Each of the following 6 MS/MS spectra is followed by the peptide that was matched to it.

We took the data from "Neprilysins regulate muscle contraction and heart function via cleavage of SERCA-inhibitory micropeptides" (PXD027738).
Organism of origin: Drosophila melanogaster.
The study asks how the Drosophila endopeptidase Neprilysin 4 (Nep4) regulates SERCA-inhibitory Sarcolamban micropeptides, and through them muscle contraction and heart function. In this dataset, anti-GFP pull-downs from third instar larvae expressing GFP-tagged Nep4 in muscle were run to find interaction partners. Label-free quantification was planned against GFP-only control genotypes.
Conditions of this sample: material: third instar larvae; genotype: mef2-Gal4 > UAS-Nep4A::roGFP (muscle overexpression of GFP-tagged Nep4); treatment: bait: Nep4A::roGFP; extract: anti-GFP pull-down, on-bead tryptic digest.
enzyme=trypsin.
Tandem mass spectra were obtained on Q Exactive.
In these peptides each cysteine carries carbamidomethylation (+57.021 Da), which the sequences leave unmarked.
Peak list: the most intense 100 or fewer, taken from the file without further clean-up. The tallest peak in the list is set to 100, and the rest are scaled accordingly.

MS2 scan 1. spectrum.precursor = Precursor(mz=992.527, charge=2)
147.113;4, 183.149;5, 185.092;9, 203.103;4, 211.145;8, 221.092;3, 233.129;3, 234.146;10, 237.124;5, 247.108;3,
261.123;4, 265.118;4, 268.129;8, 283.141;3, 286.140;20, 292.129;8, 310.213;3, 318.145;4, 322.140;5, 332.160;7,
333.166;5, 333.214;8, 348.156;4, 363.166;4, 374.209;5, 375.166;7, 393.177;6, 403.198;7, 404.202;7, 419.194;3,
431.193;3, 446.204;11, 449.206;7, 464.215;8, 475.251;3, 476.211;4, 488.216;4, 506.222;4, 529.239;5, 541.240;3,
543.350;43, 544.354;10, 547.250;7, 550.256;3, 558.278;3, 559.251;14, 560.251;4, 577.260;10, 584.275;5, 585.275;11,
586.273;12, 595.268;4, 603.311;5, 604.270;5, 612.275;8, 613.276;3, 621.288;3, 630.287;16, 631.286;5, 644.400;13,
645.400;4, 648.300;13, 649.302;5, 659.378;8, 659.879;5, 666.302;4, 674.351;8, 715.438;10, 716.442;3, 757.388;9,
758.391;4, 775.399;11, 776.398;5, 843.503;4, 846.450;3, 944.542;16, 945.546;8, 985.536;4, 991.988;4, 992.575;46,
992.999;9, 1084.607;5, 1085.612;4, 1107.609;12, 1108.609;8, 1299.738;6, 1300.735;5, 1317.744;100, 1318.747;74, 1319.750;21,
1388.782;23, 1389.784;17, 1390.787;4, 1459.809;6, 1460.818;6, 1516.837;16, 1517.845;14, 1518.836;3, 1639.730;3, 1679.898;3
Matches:
1) TTTYGAAPLYTQATPIVSK with an M+1 precursor	0.99
Explained intensity: 68% | Protein: MIP24391p (Dmel\CG8541, Q9VS76) | Protein positions: 82-100
Fragment ions: 1317.744 is y12; 1318.747 is y12 isotope; 543.350 is y5; 1388.782 is y13; 1319.750 is y12 2nd isotope; 286.140 is b3-H2O; 1389.784 is y13 isotope; 1516.837 is y15; 944.542 is y9; 1517.845 is y15 isotope; 648.300 is b7-H2O; 644.400 is y6; 1107.609 is y10; 234.146 is y2; 577.260 is b6-H2O; 544.354 is y5 isotope; 715.438 is y7; 185.092 is b2-H2O; 674.351 is int(PLYTQA); 333.214 is y3; 464.215 is int(YTQA); 1108.609 is y10 isotope; 292.129 is int(YGA); 945.546 is y9 isotope; 211.145 is int(PL); 659.378 is y12 2+; 375.166 is int(YTQ-H2O); 449.206 is b4-H2O; 393.177 is int(YTQ); 1459.809 is y14; 1460.818 is y14 isotope; 1299.738 is y12-H2O; 237.124 is int(TY-CO); 322.140 is int(TYG); 1300.735 is y12-H2O isotope; 603.311 is int(PLYTQ); 374.209 is int(PLY); 649.302 is b7-H2O isotope; 183.149 is int(PL-CO); 659.879 is y12 2+ isotope; 843.503 is y8; 203.103 is b2; 506.222 is b5-H2O; 363.166 is int(YGAA); 645.400 is y6 isotope; 595.268 is b6; 265.118 is int(TY); 666.302 is b7; 147.113 is y1; 1390.787 is y13 2nd isotope; 716.442 is y7 isotope; 1518.836 is y15 2nd isotope; 1679.898 is y16; 310.213 is int(PIV); 247.108 is int(TY-H2O); 221.092 is int(YG)

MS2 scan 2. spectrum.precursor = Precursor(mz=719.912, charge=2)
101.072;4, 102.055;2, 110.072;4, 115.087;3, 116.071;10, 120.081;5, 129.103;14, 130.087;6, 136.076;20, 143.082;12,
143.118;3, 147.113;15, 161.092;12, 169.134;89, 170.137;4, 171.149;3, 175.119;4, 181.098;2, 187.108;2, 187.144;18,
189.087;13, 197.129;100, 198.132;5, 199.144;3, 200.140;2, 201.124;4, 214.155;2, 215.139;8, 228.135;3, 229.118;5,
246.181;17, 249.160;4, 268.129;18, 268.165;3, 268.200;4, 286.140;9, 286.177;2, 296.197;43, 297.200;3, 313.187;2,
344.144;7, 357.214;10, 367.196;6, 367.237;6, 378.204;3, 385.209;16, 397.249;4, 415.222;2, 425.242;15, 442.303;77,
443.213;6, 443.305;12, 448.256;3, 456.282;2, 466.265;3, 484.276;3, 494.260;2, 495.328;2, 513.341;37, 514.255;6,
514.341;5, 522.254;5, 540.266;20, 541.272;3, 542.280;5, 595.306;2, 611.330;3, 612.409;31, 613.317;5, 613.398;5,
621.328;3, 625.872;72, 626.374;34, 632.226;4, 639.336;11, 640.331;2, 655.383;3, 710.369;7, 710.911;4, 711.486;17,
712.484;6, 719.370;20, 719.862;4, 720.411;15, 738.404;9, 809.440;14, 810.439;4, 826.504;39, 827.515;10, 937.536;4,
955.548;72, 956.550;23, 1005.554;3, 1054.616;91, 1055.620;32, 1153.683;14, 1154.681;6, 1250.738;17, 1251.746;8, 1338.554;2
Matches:
1) STPVVEDVVAPVVK	0.99
Explained intensity: 80% | Protein: LP19160p (Dmel\CG13044, Q9VV23) | Protein positions: 66-79 | Peptide ends: one end was not made by the enzyme
Fragment ions: 197.129 is int(PV); 1054.616 is y10; 169.134 is int(PV-CO); 442.303 is y4; 955.548 is y9; 625.872 is y12 2+; 296.197 is int(PVV); 826.504 is y8; 513.341 is y5; 626.374 is y12 2+ isotope; 1055.620 is y10 isotope; 612.409 is y6; 956.550 is y9 isotope; 540.266 is int(PVVED); 268.129 is b3-H2O; 246.181 is y2; 1250.738 is y12; 385.209 is b4; 425.242 is int(PVVE); 147.113 is y1; 1153.683 is y11; 129.103 is y1-H2O; 189.087 is b2; 161.092 is a2; 443.305 is y4 isotope; 639.336 is int(PVVEDV); 827.515 is y8 isotope; 357.214 is a4; 286.140 is b3; 1251.746 is y12 isotope; 344.144 is int(VED); 1154.681 is y11 isotope; 130.087 is y1-NH3; 443.213 is int(VVED); 367.237 is int(VVAP); 367.196 is b4-H2O; 229.118 is int(VE); 613.317 is b6; 514.341 is y5 isotope; 198.132 is int(PV) isotope; 937.536 is y9-H2O; 710.911 is prec-H2O 2+; 170.137 is int(PV-CO) isotope; 201.124 is int(VE-CO); 466.265 is b5-H2O; 171.149 is int(VV-CO); 268.165 is int(VAP); 541.272 is int(PVVED) isotope; 484.276 is b5; 199.144 is int(VV); 297.200 is int(PVV) isotope; 102.055 is imm E; 456.282 is a5; 595.306 is b6-H2O

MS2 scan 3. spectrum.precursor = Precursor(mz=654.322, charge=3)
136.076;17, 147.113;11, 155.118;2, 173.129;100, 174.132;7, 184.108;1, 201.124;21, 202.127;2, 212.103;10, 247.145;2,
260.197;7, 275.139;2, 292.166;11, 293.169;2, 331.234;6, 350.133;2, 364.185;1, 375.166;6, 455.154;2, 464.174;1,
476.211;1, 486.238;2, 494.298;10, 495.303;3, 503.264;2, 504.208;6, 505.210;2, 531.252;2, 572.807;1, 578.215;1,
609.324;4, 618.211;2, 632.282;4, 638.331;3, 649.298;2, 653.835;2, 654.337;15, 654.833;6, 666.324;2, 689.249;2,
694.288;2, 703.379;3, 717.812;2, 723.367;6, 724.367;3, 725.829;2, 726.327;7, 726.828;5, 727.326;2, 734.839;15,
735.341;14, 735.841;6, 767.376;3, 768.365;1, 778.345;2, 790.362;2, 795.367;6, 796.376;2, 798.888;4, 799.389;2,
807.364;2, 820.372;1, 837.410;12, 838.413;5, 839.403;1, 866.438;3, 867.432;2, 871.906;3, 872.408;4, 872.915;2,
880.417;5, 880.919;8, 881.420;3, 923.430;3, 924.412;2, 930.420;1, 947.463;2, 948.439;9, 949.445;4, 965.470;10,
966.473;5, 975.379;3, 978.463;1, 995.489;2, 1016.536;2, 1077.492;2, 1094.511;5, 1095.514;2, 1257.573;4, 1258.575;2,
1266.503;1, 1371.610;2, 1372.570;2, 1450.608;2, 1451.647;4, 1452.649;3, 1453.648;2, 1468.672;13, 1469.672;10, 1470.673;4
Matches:
1) TVYKPNYEQNNDYAIK with an M+1 precursor	0.99
Explained intensity: 82% | Protein: Farmer, isoform H (frm, B7Z0B9) | Protein positions: 695-710
Fragment ions: 173.129 is a2; 201.124 is b2; 136.076 is imm Y; 734.839 is y12 2+; 735.341 is y12 2+ isotope; 1468.672 is y12; 837.410 is y7; 292.166 is int(YK); 147.113 is y1; 1469.672 is y12 isotope; 965.470 is y8; 494.298 is y4; 212.103 is int(PN); 948.439 is y8-NH3; 880.919 is y14 2+ isotope; 726.327 is y12-NH3 2+; 260.197 is y2; 174.132 is a2 isotope; 331.234 is y3; 504.208 is int(PNYE); 723.367 is y6; 375.166 is int(PNY); 735.841 is y12 2+ 2nd isotope; 1094.511 is y9; 726.828 is y12-NH3 2+ isotope; 880.417 is y14 2+; 838.413 is y7 isotope; 966.473 is y8 isotope; 1470.673 is y12 2nd isotope; 1451.647 is y12-NH3; 1257.573 is y10; 609.324 is y5; 949.445 is y8-NH3 isotope; 798.888 is y13 2+; 872.408 is y14-NH3 2+ isotope; 881.420 is y14 2+ 2nd isotope; 703.379 is b6; 1452.649 is y12-NH3 isotope; 866.438 is b7; 871.906 is y14-NH3 2+; 724.367 is y6 isotope; 495.303 is y4 isotope; 947.463 is y8-H2O; 995.489 is b8; 799.389 is y13 2+ isotope; 1258.575 is y10 isotope; 1371.610 is y11; 1095.514 is y9 isotope; 503.264 is int(YKPN); 1077.492 is y9-NH3; 202.127 is b2 isotope; 725.829 is y12-H2O 2+; 293.169 is int(YK) isotope; 1453.648 is y12-NH3 2nd isotope; 872.915 is y14-NH3 2+ 2nd isotope; 727.326 is y12-NH3 2+ 2nd isotope; 350.133 is int(DYA); 505.210 is int(PNYE) isotope; 464.174 is int(NDYA); 978.463 is b8-NH3; 364.185 is b3; 184.108 is int(PN-CO)

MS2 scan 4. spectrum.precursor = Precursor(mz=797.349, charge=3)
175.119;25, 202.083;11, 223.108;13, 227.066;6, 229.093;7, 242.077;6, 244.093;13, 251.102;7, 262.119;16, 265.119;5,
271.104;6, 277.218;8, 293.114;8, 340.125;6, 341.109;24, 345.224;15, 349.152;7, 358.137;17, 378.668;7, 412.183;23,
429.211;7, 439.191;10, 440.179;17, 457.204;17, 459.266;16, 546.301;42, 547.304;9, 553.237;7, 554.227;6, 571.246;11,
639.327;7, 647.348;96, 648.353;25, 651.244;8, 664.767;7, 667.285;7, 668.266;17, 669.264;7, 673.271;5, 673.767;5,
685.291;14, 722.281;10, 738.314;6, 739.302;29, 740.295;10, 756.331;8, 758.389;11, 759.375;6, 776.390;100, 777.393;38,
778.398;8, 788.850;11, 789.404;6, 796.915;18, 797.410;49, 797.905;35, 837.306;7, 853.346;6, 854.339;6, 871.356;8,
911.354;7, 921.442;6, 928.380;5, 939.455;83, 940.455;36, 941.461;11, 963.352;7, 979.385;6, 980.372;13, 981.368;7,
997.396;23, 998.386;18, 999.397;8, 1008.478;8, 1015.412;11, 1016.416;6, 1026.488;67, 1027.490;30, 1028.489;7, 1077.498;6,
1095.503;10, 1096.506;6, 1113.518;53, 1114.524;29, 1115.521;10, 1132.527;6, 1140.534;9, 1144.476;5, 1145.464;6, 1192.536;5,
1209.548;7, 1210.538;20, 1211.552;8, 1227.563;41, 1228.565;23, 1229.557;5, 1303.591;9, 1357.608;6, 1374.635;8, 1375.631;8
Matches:
1) QDNVNNADGSFNSSYETSNGIR with an M+1 precursor	0.99
Explained intensity: 79%
Fragment ions: 776.390 is y7; 647.348 is y6; 939.455 is y8; 1026.488 is y9; 1113.518 is y10; 546.301 is y5; 1227.563 is y11; 777.393 is y7 isotope; 940.455 is y8 isotope; 1027.490 is y9 isotope; 1114.524 is y10 isotope; 739.302 is b7-NH3; 648.353 is y6 isotope; 175.119 is y1; 341.109 is b3-NH3; 1228.565 is y11 isotope; 997.396 is b10-H2O; 1210.538 is y11-NH3; 998.386 is b10-NH3; 457.204 is b4; 358.137 is b3; 440.179 is b4-NH3; 668.266 is b6-NH3; 459.266 is y4; 262.119 is int(FN); 345.224 is y3; 685.291 is b6; 244.093 is b2; 223.108 is int(SY-CO); 1015.412 is b10; 202.083 is int(NS); 571.246 is b5; 941.461 is y8 2nd isotope; 1115.521 is y10 2nd isotope; 439.191 is b4-H2O; 1095.503 is y10-H2O; 547.304 is y5 isotope; 1008.478 is y9-H2O; 1375.631 is y12 isotope; 1211.552 is y11-NH3 isotope; 1374.635 is y12; 756.331 is b7; 871.356 is b8; 999.397 is b10-NH3 isotope; 293.114 is int(YE); 778.398 is y7 2nd isotope; 229.093 is int(NN); 911.354 is b9-NH3; 669.264 is b6-NH3 isotope; 1028.489 is y9 2nd isotope; 349.152 is int(SFN); 251.102 is int(SY); 1209.548 is y11-H2O; 553.237 is b5-H2O; 667.285 is b6-H2O; 429.211 is a4; 853.346 is b8-H2O; 1016.416 is b10 isotope; 921.442 is y8-H2O; 340.125 is b3-H2O; 738.314 is b7-H2O; 227.066 is b2-NH3; 1096.506 is y10-H2O isotope; 1357.608 is y12-NH3; 554.227 is b5-NH3; 265.119 is int(YE-CO); 928.380 is b9; 1144.476 is b11-H2O

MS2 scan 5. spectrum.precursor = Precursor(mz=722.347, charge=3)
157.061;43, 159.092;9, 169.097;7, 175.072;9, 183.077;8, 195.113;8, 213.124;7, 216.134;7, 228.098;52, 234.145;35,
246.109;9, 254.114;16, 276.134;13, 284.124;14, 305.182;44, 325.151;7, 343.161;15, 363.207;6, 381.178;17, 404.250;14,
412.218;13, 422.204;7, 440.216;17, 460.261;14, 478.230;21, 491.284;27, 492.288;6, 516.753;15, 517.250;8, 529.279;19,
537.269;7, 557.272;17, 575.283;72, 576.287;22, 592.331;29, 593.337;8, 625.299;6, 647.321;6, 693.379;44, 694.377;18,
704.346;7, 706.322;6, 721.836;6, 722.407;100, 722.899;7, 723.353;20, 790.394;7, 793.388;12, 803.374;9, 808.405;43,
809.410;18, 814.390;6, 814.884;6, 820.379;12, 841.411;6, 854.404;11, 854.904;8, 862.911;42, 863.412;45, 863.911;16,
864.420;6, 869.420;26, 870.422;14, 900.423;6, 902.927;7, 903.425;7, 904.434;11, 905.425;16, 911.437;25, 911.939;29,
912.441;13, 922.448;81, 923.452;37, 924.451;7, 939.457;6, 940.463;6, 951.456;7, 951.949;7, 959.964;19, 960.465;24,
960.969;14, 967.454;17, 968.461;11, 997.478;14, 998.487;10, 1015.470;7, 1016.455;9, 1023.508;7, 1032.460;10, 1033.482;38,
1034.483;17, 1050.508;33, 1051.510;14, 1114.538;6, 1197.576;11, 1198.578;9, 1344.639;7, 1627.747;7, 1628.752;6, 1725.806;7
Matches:
1) SSAPPPPADFFQNDTTSVASK with an M+1 precursor	0.99
Explained intensity: 77%
Fragment ions: 922.448 is y9; 575.283 is int(PPPPAD); 228.098 is b3-H2O; 863.412 is y16 2+ isotope; 693.379 is y7; 305.182 is y3; 157.061 is b2-H2O; 808.405 is y8; 862.911 is y16 2+; 1033.482 is y10-NH3; 923.452 is y9 isotope; 234.145 is y2; 1050.508 is y10; 592.331 is y6; 911.939 is y17 2+ isotope; 491.284 is y5; 911.437 is y17 2+; 960.465 is y18 2+ isotope; 576.287 is int(PPPPAD) isotope; 478.230 is int(PPPAD); 959.964 is y18 2+; 694.377 is y7 isotope; 809.410 is y8 isotope; 1034.483 is y10-NH3 isotope; 381.178 is int(PPAD); 967.454 is b10; 440.216 is b5; 863.911 is y16 2+ 2nd isotope; 905.425 is y9-NH3; 343.161 is b4; 516.753 is y10-H2O 2+; 404.250 is y4; 284.124 is int(PAD); 960.969 is y18 2+ 2nd isotope; 1051.510 is y10 isotope; 912.441 is y17 2+ 2nd isotope; 276.134 is int(FQ); 412.218 is a5; 820.379 is b9; 1197.576 is y11; 854.404 is y16-NH3 2+; 904.434 is y9-H2O; 968.461 is b10 isotope; 1198.578 is y11 isotope; 175.072 is b2; 246.109 is b3; 195.113 is int(PP); 854.904 is y16-NH3 2+ isotope; 517.250 is y10-H2O 2+ isotope; 593.337 is y6 isotope; 325.151 is b4-H2O; 422.204 is b5-H2O; 924.451 is y9 2nd isotope; 169.097 is int(AP); 216.134 is y2-H2O; 902.927 is y17-NH3 2+; 537.269 is b6; 903.425 is y17-NH3 2+ isotope; 1344.639 is y12; 951.456 is y18-NH3 2+; 790.394 is y8-H2O; 951.949 is y18-NH3 2+ isotope; 814.884 is y15 2+ isotope; 939.457 is a10; 625.299 is int(PPPADF); 492.288 is y5 isotope; 864.420 is y16 2+ 3rd isotope; 814.390 is y15 2+; 706.322 is int(PADFFQ); 940.463 is a10 isotope

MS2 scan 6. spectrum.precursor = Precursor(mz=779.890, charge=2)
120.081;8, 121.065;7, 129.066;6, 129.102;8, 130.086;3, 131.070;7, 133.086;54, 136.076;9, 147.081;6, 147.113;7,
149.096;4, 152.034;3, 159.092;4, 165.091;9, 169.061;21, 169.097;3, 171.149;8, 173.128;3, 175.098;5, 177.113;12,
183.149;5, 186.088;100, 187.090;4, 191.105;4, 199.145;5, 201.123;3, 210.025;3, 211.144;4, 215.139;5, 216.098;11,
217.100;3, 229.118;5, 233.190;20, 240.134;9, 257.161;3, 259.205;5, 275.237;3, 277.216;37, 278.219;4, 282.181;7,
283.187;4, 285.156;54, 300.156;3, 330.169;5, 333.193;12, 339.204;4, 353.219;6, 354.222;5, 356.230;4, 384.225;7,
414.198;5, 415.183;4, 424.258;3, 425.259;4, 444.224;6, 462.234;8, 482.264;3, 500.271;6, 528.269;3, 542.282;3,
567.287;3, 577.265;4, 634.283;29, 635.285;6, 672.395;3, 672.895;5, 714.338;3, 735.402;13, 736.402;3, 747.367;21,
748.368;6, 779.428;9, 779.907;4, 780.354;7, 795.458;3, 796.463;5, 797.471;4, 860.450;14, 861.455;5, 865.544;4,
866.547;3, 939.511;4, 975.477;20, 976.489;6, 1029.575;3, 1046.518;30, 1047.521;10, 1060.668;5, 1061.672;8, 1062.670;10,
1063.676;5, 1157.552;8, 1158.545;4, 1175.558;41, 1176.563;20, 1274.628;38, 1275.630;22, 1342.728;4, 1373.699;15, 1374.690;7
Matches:
1) GQVVEADILGDEWK	0.99
Explained intensity: 58% | Peptide ends: one end was not made by the enzyme
Fragment ions: 186.088 is b2; 285.156 is b3; 1175.558 is y10; 1274.628 is y11; 1046.518 is y9; 634.283 is y5; 1275.630 is y11 isotope; 169.061 is b2-NH3; 747.367 is y6; 1176.563 is y10 isotope; 975.477 is y8; 1373.699 is y12; 860.450 is y7; 333.193 is y2; 1047.521 is y9 isotope; 171.149 is int(VV-CO); 462.234 is y3; 129.102 is y1-H2O; 1157.552 is y10-H2O; 147.113 is y1; 1374.690 is y12 isotope; 384.225 is b4; 635.285 is y5 isotope; 444.224 is y3-H2O; 976.489 is y8 isotope; 748.368 is y6 isotope; 229.118 is int(VE); 199.145 is int(VV); 861.455 is y7 isotope; 415.183 is int(VEAD); 187.090 is b2 isotope; 577.265 is y4; 159.092 is imm W; 356.230 is a4; 201.123 is int(VE-CO); 130.086 is y1-NH3; 300.156 is int(VEA); 257.161 is a3